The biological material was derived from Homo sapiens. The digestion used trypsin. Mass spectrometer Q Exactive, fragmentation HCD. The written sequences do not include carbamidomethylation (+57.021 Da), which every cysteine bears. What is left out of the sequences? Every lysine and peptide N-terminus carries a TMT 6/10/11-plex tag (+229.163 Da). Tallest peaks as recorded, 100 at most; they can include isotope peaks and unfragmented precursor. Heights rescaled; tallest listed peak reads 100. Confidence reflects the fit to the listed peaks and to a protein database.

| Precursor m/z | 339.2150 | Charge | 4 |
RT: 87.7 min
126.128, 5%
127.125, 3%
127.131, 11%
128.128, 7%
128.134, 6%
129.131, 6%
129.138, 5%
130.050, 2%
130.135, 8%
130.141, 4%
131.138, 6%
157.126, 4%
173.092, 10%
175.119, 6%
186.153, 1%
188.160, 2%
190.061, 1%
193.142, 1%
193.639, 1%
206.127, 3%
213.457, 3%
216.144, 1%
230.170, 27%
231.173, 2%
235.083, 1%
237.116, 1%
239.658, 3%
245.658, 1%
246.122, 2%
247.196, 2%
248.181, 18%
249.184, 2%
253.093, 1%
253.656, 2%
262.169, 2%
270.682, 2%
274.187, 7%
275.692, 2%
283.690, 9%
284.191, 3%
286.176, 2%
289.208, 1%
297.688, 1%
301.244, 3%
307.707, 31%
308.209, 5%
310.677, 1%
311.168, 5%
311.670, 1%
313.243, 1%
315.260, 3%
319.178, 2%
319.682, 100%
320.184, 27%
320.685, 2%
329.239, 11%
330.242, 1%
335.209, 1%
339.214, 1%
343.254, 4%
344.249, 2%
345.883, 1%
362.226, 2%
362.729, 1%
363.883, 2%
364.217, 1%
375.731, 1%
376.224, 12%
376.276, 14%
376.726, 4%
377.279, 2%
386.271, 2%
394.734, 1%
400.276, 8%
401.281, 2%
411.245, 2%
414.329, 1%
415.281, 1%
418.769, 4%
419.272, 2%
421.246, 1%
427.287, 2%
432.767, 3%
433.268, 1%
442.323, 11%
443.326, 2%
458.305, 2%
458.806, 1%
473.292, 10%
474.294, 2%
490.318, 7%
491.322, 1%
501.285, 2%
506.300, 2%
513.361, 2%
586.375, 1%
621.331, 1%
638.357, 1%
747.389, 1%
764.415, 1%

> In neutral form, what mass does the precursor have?
Neutral mass = 4 × (m/z − 1.00728) = 1352.831 Da.

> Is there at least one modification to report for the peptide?
No, nothing to report.

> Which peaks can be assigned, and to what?
y1 +K at 376.28, y2 +N at 490.32, b1 +R at 386.27, b1++ at 193.64, b2++ +H at 262.17, b3 +D at 638.36, b3++ at 319.68, b3+++ at 213.46, b4++ +L at 376.22, b5++ +L at 432.77, y2-NH3 at 473.29, y3-NH3 at 586.38, b2-NH3 at 506.30, b2-NH3++ at 253.66, b3-NH3 at 621.33, b3-H2O++ at 310.68, b3-NH3++ at 311.17, precursor++++ at 339.21, int HD at 253.09, whole tag at 230.17, reporter at 126.13, reporter at 127.13, reporter at 127.13, reporter at 128.13, reporter at 128.13, reporter at 129.13, reporter at 129.14, reporter at 130.14, reporter at 130.14, reporter at 131.14, whole tag M+1 at 231.17, b3-NH3++ M+1 at 311.67, b3++ M+1 at 320.18, b3++ M+2 at 320.69, b4++ M+1 at 376.73, y1 M+1 at 377.28, b5++ M+1 at 433.27, y2-NH3 M+1 at 474.29, y2 M+1 at 491.32

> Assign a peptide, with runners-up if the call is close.
RHDLLNK
Reliability: confident, 99%

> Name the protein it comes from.
Intraflagellar transport protein 140 homolog (IFT140, Q96RY7), residues 871 to 877.

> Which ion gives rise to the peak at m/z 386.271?
The ion b1 gives the peak at m/z 386.271; it corresponds to the first residue (R), charge 1+.